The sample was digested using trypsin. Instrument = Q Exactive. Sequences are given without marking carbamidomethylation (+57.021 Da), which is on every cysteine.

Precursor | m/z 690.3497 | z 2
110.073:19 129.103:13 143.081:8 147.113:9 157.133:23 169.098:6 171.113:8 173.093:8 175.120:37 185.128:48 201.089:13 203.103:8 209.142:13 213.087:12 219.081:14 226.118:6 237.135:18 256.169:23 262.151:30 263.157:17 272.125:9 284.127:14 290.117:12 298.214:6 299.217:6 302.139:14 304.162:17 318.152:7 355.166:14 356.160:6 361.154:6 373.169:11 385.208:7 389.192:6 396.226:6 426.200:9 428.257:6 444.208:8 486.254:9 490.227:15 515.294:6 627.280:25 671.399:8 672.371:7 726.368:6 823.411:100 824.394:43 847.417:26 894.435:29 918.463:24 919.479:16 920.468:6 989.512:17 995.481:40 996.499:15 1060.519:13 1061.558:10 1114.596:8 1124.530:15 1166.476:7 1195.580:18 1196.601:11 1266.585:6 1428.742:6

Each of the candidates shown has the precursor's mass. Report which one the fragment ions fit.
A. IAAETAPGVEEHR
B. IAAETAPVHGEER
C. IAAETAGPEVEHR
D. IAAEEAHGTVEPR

Candidate B, IAAETAPVHGEER. The counts of b and y ions that match are 11 for A, 14 for B, 11 for C and 8 for D.

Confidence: 0.99
Matched peaks: 110.07 Imm-H, 143.08 int. AA, 157.13 a2, 169.10 int. AP, 173.09 int. TA, 175.12 y1, 185.13 b2, 237.14 int. VH, 256.17 b3, 272.13 int. AAE, 304.16 y2, 355.17 y6-NH3 2+, 373.17 int. AAET, 385.21 b4, 486.25 b5, 490.23 y4, 627.28 y5, 823.41 y7, 894.44 y8, 995.48 y9, 1124.53 y10, 1195.58 y11, 1266.59 y12